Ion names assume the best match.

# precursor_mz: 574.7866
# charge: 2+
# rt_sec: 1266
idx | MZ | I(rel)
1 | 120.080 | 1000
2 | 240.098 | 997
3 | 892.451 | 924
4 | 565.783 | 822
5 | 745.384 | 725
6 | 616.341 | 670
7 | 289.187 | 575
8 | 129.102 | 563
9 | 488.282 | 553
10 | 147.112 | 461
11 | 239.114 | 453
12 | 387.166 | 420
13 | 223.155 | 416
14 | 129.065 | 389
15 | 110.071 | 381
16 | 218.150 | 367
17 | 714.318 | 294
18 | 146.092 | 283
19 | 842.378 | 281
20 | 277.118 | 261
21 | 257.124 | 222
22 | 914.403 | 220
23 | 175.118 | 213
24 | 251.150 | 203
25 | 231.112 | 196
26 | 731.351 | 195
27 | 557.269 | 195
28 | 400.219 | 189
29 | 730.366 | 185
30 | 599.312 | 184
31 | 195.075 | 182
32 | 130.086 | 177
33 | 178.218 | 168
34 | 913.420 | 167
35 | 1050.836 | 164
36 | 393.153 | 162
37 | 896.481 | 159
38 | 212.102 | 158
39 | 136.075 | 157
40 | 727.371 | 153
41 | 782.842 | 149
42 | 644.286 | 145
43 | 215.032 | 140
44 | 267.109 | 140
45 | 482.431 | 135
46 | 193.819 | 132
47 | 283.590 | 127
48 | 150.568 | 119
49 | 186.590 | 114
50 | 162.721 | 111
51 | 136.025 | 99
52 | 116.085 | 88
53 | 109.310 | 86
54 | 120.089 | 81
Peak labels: [(120.08, "immonium F"), (240.10, "b2-NH3"), (892.45, "y8"), (565.78, "precursor-H2O++"), (745.38, "y7"), (616.34, "y6"), (289.19, "y3"), (129.10, "y1-H2O"), (488.28, "y5"), (147.11, "y1"), (239.11, "b2-H2O"), (387.17, "b3-NH3"), (218.15, "y2"), (714.32, "b6-H2O"), (842.38, "b7-H2O"), (277.12, "internal FE"), (257.12, "b2"), (914.40, "b8-NH3"), (400.22, "y4-NH3"), (599.31, "y6-NH3"), (130.09, "y1-NH3"), (913.42, "b8-H2O"), (727.37, "y7-H2O")]
Proposed peptide: QQFEQAQAAK (99%)
Modifications: none | Molecular formula: C49H77N15O17 | Monoisotopic mass: 1147.5622 Da | Matched intensity: 66% | Bonds covered: 7 of 9 | Protein match: Secretion protein HlyD family protein (Fjoh_4903, A5FA65) | Residues: 158-167 | Taxon: Flavobacterium johnsoniae

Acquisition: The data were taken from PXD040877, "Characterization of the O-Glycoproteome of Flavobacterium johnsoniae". Material from Flavobacterium johnsoniae UW101 was analysed. Cells fractionated into membrane, soluble and culture fluid; SDS-PAGE, 12 gel bands excised, in-gel trypsin digestion; label-free LC-MS/MS on Orbitrap Fusion Lumos. Conditions of this sample: strain: UW101; extract: SDS-PAGE gel bands, trypsin digest. The digesting enzyme was trypsin. Spectra were acquired on Orbitrap Fusion Lumos.